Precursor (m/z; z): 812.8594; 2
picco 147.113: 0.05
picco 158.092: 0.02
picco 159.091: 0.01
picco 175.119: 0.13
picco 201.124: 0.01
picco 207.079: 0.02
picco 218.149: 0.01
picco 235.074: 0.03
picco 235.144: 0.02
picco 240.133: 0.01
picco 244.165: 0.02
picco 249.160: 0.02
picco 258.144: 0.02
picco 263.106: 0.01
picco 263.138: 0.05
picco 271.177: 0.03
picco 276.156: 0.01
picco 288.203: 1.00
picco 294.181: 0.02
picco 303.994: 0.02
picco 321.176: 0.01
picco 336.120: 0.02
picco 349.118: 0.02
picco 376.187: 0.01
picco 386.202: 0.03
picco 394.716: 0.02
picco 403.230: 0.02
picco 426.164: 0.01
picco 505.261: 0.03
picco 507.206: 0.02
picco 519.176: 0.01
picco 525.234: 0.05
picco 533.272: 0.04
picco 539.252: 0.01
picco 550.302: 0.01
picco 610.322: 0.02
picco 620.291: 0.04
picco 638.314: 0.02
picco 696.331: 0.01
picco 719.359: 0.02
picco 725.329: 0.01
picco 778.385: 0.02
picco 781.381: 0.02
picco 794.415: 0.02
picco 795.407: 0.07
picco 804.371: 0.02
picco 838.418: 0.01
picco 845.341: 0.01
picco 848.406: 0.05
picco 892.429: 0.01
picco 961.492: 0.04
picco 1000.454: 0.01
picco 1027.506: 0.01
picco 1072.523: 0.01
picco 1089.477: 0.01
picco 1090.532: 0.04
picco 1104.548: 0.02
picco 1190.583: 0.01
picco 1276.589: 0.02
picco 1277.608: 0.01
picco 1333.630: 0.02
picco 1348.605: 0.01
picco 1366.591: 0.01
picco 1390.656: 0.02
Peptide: M(ox)SGGWELEVN(deam)GTEAK (98%)
Chemical formula: C68H105N17O27S; Theoretical neutral mass: 1623.7087 Da; Backbone bonds with an ion: 11 of 14; Protein match: Complement component 1 Q subcomponent-binding protein, mitochondrial (C1QBP, Q3T0B6); Location: 102-116; Species: Bos taurus; Order not fixed by the main ion series: M1-S2, G11-E13
Peaks accounted for: 147.113 (y1); 159.091 (imm. W); 201.124 (y2-NH3); 207.079 (a2); 218.149 (y2); 235.074 (b2); 349.118 (b4); 505.261 (y5); 620.291 (y6); 719.359 (y7); 848.406 (y8); 961.492 (y9); 1072.523 (y10-H2O); 1090.532 (y10); 1276.589 (y11); 1333.630 (y12); 1390.656 (y13)

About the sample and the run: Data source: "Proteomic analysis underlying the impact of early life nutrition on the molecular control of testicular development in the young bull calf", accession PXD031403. This one is from Bos taurus. The sample: material: testes parenchyma. The protease here was trypsin. The mass spectrometer used was Q Exactive, with HCD as the fragmentation method.